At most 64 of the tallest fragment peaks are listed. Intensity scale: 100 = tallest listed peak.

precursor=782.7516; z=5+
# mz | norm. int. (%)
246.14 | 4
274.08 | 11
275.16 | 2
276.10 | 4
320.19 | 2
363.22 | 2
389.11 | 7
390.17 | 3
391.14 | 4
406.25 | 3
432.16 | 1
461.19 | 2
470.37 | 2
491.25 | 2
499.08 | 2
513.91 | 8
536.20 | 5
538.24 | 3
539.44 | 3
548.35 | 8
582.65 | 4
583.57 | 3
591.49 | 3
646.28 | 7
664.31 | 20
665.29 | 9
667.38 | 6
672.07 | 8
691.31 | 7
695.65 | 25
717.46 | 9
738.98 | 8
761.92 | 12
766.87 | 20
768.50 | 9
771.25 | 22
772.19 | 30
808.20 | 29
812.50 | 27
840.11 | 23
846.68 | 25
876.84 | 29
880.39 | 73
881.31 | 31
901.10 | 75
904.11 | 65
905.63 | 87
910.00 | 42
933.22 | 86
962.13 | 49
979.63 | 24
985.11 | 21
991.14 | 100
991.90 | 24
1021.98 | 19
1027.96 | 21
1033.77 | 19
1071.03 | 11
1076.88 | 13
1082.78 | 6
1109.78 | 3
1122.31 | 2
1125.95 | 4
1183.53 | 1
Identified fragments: 461.19: y4 | 667.38: y11^2 | 808.20: y20^3 | 846.68: y21^3 | 880.39: y22^3 | 904.11: y23^3 | 933.22: y24^3 | 991.14: y26^3 | 1033.77: y27^3 | 274.08: b2 | 389.11: b3 | 536.20: b4 | 664.31: b6 | 646.28: b6-18 | 246.14: a2 | 665.29: b6 iso1
Candidates:
* SWDFGAFQSSSATDSSMEEIFQHLMAYHQEASKR via the M+1 peak (good)
Chemical formula: C170H246N46O57S2
Bonds covered: 13 of 33
Organism: Homo sapiens
Residues the ladder does not order: S1-W2, G5-A6, S15-H23, L24-E30, A31-R34

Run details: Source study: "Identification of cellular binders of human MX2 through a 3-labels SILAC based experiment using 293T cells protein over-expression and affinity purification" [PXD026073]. Sample origin: Homo sapiens. Experimental condition: strain: 293T; material: cell lysate; extract: streptavidin affinity purification. Digestion: trypsin. The peptides were measured on LTQ Orbitrap Velos. Fragments were measured at unit resolution, so match them within 0.5 m/z.